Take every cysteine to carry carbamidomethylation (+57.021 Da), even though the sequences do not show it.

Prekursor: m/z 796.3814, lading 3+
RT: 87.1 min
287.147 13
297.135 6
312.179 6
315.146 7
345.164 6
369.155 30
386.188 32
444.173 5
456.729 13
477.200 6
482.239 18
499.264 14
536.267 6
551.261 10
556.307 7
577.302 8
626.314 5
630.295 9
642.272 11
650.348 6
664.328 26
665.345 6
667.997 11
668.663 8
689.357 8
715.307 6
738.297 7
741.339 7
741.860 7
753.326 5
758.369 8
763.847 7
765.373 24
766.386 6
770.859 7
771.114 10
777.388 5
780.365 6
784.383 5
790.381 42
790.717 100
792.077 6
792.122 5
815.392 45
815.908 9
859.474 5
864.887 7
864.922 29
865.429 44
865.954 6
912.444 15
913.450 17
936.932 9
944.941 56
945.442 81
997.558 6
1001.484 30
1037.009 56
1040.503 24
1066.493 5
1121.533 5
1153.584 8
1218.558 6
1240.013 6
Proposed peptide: QWALCVFDDVIQFTGAHSHR
Reliability: very strong
Mods: only the fixed ones; Formula: C107H155N31O30S; Precursor mass error: -2.2 ppm; Explained intensity: 80%; Backbone bonds with an ion: 13 of 19; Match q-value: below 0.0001; Precursor neutral mass: 2386.122 Da
Ion assignments: 790.717 p-NH3+++ | 945.442 y16++ M+1 | 1037.009 y18++ | 944.941 y16++ | 815.392 y14++ | 865.429 y15++ M+1 | 790.381 p-H2O+++ | 386.188 b3 | 1001.484 y17++ | 369.155 b3-NH3 | 864.922 y15++ | 664.328 y6 | 1040.503 y9 | 765.373 y7 | 482.239 b4-NH3 | 913.450 y8 M+1 | 912.444 y8 | 499.264 b4 | 287.147 a2 | 456.729 y8++ | 642.272 b5-NH3 | 667.997 y17+++ | 1153.584 y10 | 577.302 y10++ | 758.369 b6 | 741.860 y13++ | 315.146 b2 | 741.339 b6-NH3 | 297.135 b2-H2O | 536.267 y4 | 477.200 internal-VFDD | 312.179 y2 | 1121.533 y19-NH3++

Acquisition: The biological material was derived from Adineta vaga. Conditions of this sample: material: whole animal soluble protein extract. Proteolysis: trypsin. Instrument for these spectra: timsTOF Pro.